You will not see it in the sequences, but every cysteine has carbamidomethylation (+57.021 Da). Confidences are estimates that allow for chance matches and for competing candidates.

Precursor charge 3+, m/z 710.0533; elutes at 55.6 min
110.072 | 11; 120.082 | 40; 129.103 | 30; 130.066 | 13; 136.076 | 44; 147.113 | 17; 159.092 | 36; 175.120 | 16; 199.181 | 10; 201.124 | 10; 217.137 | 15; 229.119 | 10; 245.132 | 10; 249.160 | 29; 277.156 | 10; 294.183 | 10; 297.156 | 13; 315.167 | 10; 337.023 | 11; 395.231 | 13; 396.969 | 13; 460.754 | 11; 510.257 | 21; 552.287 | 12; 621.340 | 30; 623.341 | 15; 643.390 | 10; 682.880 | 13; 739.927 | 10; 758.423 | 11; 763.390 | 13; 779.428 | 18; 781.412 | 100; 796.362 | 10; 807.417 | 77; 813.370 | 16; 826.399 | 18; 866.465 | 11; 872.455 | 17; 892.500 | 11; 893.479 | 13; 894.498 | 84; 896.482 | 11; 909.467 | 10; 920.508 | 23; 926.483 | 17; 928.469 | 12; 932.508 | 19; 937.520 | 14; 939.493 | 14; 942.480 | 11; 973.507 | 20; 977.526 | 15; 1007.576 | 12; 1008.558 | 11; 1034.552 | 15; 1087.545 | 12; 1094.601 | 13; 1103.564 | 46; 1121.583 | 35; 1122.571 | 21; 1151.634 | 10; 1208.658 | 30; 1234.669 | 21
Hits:
#1 RLYSTWIGGSILASLDTFK | 0.99
Chemical formula: C99H154N24O28 | Bond coverage: 13 of 18 | Observed mass: 2127.138 Da
Fragment matches:
mz,ion
120.082,imm(F)
129.103,y1-H2O
136.076,imm(Y)
147.113,y1
159.092,imm(W)
201.124,SI internal
229.119,LD internal
277.156,y2-NH3
294.183,y2
315.167,IGGS internal
395.231,y3
460.754,b7++
510.257,y4
552.287,b10-H2O++
621.340,b5
623.341,y5
779.428,a6
781.412,y7
807.417,b6
894.498,y8
909.467,b17-NH3++
920.508,b7
977.526,b8
1007.576,y9
1034.552,b9
1094.601,y10
1103.564,b10-H2O
1121.583,b10
1151.634,y11
1208.658,y12
1234.669,b11

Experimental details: In terms of species, the sample is from Homo sapiens. Fragmentation used: HCD.